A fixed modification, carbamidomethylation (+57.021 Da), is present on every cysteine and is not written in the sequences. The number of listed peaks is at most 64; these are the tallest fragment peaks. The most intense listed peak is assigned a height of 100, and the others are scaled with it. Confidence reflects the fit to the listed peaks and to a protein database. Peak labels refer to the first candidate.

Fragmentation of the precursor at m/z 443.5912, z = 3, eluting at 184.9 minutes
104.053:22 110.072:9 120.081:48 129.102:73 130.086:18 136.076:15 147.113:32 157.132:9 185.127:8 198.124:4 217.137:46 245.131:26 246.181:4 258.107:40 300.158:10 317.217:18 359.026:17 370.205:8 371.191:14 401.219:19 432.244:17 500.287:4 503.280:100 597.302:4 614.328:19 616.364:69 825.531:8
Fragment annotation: 147.113 (y1 +K), 246.181 (y2 +V), 317.217 (y3 +A), 432.244 (y4 +D), 503.280 (y5 +A), 616.364 (y6 +L), 245.131 (b2 +ML), 401.219 (b4 +VG), 500.287 (b5 +V), 614.328 (b6 +N), 129.102 (y1-18), 130.086 (y1-17), 597.302 (b6-17), 217.137 (a2), 157.132 (LA-28 internal), 185.127 (LA internal), 258.107 (ADA internal), 370.205 (VGVN internal), 371.191 (LADA internal), 104.053 (imm M)
Proposed sequence: MLVGVNVLADAVK 99%
Elemental formula: C59H105N15O17S
Calculated mass: 1327.7534 Da
Mass error: -1.2 ppm
Intensity explained: 83%
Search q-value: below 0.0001
Protein match: Chaperonin GroEL (groEL, Q88N55)
Location: 16-28
Order taken from the database: M1-L2, V3-G4

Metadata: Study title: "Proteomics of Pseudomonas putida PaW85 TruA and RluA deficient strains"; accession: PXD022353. The biological source of the sample is Pseudomonas putida KT2440. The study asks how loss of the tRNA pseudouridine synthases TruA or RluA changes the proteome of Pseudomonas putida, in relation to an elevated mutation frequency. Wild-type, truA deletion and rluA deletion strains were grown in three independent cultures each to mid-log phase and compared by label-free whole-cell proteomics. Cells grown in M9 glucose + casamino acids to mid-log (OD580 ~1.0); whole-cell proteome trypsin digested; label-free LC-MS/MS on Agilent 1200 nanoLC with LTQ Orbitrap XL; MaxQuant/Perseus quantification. The sample: strain: PaW85 (KT2440 isogenic); material: whole cells; genotype: wild type; medium: M9 glucose + casamino acids; time: mid-log phase. Proteins were cut into peptides with trypsin. Data acquired on LTQ Orbitrap XL.